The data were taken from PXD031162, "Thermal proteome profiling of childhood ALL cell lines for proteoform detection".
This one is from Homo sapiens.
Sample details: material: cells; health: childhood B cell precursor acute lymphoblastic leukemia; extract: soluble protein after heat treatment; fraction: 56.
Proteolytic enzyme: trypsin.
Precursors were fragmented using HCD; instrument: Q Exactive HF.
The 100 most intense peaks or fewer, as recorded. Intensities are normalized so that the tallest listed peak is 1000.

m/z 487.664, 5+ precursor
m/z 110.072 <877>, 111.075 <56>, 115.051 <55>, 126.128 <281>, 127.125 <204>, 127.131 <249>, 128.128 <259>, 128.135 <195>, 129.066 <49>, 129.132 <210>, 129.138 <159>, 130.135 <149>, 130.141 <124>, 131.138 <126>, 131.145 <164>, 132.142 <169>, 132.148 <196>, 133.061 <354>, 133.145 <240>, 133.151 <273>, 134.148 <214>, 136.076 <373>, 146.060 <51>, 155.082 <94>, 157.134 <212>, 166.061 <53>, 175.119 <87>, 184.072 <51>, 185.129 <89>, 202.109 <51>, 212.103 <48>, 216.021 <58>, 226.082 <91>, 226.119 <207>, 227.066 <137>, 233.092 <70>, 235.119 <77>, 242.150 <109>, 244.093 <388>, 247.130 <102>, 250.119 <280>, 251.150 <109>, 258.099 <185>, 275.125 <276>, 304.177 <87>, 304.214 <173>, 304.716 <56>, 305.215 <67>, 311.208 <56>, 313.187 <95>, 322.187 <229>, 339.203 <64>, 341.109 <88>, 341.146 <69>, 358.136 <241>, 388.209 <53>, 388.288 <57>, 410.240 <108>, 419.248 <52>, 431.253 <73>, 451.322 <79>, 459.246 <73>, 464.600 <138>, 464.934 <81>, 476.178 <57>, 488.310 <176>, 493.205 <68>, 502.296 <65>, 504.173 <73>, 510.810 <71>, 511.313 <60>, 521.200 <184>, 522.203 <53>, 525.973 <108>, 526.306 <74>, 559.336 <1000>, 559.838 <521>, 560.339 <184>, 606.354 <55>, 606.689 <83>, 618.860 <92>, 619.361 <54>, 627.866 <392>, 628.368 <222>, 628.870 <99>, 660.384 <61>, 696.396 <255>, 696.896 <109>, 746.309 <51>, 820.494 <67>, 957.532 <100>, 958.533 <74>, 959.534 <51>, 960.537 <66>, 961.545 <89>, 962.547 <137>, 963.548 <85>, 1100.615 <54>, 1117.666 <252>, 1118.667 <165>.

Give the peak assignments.
y1 (175.119); y2^2 (304.214); y6^2 (510.810); y7 (1117.666); y7^2 (559.336); y8^2 (627.866); y9^2 (696.396); y9^3 (464.600); y10^3 (502.296); y11^3 (525.973); y14^3 (606.354); b2 (244.093); b3 (358.136); b4 (521.200); b7 (746.309); y8-18^2 (618.860); b2-18 (226.082); b2-17 (227.066); b3-17 (341.109); b4-17 (504.173); a4 (493.205); int. GA (129.066); int. PG (155.082); int. AI-28 (157.134); int. AI (185.129); int. PN (212.103); int. PGA (226.119); int. HP (235.119); int. GAI (242.150); int. HH-28 (247.130); int. IH (251.150); int. HH (275.125); int. GAIA (313.187); int. AIH (322.187); int. PGAI (339.203); int. IHH (388.209); int. PGAIA (410.240); int. AIHH (459.246); H immonium (110.072); Y immonium (136.076); whole tag (305.215); tag reporter (126.128); tag reporter (127.125); tag reporter (127.131); tag reporter (128.128); tag reporter (128.135); tag reporter (129.132); tag reporter (129.138); tag reporter (130.135); tag reporter (130.141); tag reporter (131.138); tag reporter (131.145); tag reporter (132.142); tag reporter (132.148); tag reporter (133.145); tag reporter (133.151); tag reporter (134.148); H immonium isotope (111.075); y2^2 isotope (304.716); y9^3 isotope (464.934); y6^2 isotope (511.313); b4 isotope (522.203); y11^3 isotope (526.306); y7^2 isotope (559.838); y7^2 2nd isotope (560.339); y14^3 isotope (606.689); y8-18^2 isotope (619.361); y8^2 isotope (628.368); y8^2 2nd isotope (628.870); y9^2 isotope (696.896); y7 isotope (1118.667)

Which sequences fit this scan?
* DQNYPGAIAIHHPNVAEK[TMTpro]R	99%

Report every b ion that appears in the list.
b2, b3, b4 and b7.

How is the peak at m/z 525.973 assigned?
The peak at m/z 525.973 is y11^3: the last 11 residues (AIHHPNVAEKR), charge 3+.